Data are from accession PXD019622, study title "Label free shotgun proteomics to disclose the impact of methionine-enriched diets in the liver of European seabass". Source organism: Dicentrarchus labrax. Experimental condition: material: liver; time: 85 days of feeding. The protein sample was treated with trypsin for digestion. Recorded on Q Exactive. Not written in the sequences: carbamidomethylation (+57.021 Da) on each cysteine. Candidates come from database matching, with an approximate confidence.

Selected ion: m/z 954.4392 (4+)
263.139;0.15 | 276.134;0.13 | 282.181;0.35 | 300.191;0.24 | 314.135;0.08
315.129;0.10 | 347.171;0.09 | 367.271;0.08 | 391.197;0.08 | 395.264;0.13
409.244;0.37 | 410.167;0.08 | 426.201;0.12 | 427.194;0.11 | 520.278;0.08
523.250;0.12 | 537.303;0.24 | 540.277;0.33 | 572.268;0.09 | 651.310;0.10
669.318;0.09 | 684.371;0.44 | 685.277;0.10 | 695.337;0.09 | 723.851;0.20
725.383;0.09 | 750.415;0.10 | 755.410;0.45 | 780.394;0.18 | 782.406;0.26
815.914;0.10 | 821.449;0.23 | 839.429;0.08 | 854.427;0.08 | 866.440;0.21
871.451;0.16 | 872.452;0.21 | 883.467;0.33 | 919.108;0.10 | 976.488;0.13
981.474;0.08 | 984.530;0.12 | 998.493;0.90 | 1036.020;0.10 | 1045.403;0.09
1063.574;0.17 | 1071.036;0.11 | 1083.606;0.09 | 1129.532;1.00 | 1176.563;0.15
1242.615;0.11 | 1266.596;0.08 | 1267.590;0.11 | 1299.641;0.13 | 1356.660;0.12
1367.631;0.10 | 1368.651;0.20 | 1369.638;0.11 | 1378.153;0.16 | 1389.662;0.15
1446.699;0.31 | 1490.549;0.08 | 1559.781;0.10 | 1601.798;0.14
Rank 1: LVSLSEQNLVDCSRPEGNEGCNGGLMDQAFQYVK
Match probability: 0.90
Mods: only the fixed ones
Formula: C159H252N46O57S3
Theoretical neutral mass: 3813.7397 Da
Mass error: -3.1 ppm
Backbone bonds with an ion: 15 of 33
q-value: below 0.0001
Precursor neutral mass: 3813.728 Da
Stretches of unproven order: L1-S3, L4-N8, D11-R14, P15-N22, Y32-K34
Ion assignments: 1129.53 [y(9)], 998.49 [y(8)], 755.41 [y(6)], 684.37 [y(5)], 409.24 [y(3)], 282.18 [b(3)-H2O], 883.47 [y(7)], 537.30 [y(4)], 300.19 [b(3)], 866.44 [y(7)-NH3], 871.45 [b(8)], 263.14 [internal YV], 1601.80 [b(14)], 1299.64 [y(11)], 395.26 [b(4)-H2O], 276.13 [internal FQ], 984.53 [b(9)], 1356.66 [y(12)], 1242.62 [y(10)], 315.13 [internal DQA], 347.17 [internal QAF], 1083.61 [b(10)], 981.47 [y(8)-NH3], 520.28 [y(4)-NH3], 854.43 [b(8)-NH3], 391.20 [internal QYV]